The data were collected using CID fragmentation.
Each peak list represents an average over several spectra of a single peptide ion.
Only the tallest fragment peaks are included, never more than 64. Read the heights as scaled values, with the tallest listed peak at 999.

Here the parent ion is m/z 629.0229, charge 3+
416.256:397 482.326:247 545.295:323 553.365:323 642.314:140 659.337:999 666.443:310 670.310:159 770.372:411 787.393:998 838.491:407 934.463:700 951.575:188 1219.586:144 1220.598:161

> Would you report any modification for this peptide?
No modification to report.

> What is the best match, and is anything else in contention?
#1 LLAALALGDLFQNEGLAR - confident, 99%

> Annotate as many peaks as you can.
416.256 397 y(4)
482.326 247 b(5)
545.295 323 y(5)
553.365 323 b(6)
642.314 140 y(6)-NH3
659.337 999 y(6)
666.443 310 b(7)
670.310 159 none
770.372 411 y(7)-NH3
787.393 998 y(7)
838.491 407 b(9)
934.463 700 y(8)
951.575 188 b(10)
1219.586 144 y(11)
1220.598 161 y(11)+i

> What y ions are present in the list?
y4, y5, y6, y7, y8 and y11.